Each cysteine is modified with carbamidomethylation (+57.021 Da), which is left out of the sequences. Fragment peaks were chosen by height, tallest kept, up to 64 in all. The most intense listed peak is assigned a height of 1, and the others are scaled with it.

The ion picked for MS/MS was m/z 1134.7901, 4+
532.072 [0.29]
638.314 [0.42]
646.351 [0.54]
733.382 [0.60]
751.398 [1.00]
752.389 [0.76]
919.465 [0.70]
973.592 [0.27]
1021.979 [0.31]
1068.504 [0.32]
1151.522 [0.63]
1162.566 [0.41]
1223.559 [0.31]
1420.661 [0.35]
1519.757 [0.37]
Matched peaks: 646.35 [y6], 733.38 [y7], 919.47 [y8], 1162.57 [y10], 1420.66 [y12], 638.31 [b5], 751.40 [b6]
Likeliest peptide: VLFDYIPQNEDELELTVGDIIDINEEVEEGWWSGTLNNK
Est. probability: 0.60
Other possibilities: none
Observed mass: 4535.131 Da

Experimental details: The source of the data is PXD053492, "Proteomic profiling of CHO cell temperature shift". The biological material was derived from Cricetulus griseus. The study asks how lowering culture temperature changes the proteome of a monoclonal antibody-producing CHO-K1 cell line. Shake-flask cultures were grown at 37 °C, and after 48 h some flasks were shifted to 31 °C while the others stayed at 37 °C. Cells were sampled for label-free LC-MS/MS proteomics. The sample: strain: CHO-K1 (monoclonal antibody producing); material: cells; medium: SFM-II; treatment: temperature shift to 31 °C. enzyme=trypsin. Precursors were fragmented using HCD; instrument: Orbitrap Eclipse.